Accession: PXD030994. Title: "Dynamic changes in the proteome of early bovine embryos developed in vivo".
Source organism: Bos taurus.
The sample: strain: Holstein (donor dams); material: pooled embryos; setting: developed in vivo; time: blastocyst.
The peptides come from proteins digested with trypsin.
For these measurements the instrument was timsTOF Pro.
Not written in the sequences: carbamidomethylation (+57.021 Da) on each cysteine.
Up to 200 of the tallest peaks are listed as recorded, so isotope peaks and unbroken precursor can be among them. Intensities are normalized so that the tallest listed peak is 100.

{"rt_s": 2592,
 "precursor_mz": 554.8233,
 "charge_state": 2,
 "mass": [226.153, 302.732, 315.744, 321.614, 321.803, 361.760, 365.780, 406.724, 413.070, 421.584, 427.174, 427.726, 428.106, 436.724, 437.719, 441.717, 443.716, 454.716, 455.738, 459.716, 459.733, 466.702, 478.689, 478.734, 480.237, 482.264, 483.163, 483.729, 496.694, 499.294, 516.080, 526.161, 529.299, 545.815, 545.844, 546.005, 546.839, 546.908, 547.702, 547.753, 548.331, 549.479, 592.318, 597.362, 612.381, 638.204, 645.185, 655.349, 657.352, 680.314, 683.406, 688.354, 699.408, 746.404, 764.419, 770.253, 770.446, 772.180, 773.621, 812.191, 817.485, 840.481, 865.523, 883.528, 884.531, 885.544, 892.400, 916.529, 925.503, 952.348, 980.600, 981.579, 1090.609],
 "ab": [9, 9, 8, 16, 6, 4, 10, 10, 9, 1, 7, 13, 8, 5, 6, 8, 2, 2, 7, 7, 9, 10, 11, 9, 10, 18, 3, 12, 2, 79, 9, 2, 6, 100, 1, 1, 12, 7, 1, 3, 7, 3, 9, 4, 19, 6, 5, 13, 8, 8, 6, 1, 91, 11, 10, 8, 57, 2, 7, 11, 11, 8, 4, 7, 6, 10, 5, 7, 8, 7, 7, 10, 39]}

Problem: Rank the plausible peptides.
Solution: QPIASLPGVAR 99%

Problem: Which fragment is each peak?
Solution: 480.24 (b5-NH3) | 482.26 (y5-NH3) | 499.29 (y5) | 545.82 (prec-H2O²⁺) | 612.38 (y6) | 699.41 (y7) | 764.42 (b8) | 770.45 (y8) | 865.52 (y9-H2O) | 883.53 (y9) | 884.53 (y9 13C)

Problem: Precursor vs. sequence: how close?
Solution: By calculation the m/z is 554.8273, which means an error of -7.2 ppm.

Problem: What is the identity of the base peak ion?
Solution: The m/z 545.815 peak is prec-H2O²⁺, meaning the whole peptide after loss of water.

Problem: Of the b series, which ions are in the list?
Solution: b8.

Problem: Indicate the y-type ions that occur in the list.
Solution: y5, y6, y7, y8 and y9.